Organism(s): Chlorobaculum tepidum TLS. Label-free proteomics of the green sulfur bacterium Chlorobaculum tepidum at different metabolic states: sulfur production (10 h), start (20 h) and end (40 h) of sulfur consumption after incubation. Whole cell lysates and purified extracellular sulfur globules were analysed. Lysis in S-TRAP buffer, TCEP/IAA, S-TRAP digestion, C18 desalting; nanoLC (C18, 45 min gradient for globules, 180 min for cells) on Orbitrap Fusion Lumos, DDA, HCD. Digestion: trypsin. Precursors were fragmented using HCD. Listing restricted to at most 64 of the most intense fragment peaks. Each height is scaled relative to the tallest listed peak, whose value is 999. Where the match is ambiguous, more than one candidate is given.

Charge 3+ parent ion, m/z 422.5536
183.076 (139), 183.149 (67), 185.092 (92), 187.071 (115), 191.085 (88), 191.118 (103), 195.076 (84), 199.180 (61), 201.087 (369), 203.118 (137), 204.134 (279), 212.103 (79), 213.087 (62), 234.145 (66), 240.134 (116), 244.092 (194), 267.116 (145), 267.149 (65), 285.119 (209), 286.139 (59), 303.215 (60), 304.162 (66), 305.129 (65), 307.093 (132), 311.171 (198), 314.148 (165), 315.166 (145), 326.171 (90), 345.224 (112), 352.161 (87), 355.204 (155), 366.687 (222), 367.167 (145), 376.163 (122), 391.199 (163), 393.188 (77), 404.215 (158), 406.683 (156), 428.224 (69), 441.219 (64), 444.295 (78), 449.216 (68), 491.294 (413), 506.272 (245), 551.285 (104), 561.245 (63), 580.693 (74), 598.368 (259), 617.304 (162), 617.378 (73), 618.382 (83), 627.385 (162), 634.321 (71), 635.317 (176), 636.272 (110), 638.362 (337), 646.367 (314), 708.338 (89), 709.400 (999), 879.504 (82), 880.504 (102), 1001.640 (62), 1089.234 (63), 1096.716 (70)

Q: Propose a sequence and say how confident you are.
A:
  AEADGIAFSTKR: 0.99

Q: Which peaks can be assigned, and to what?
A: b2-H2O at 183.076, b2 at 201.087, int ADG at 244.092, int DGI at 286.139, y2 at 303.215, y5-NH3^2+ at 311.171, y6^2+ at 355.204, y4 at 491.294, y5 at 638.362, y6 at 709.400, y8 at 879.504

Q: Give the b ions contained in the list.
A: b2.

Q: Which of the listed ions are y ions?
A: y2, y4, y5, y6 and y8.

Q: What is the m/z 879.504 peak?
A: Peak m/z 879.504 -> y8: the last 8 residues (GIAFSTKR), charge 1+.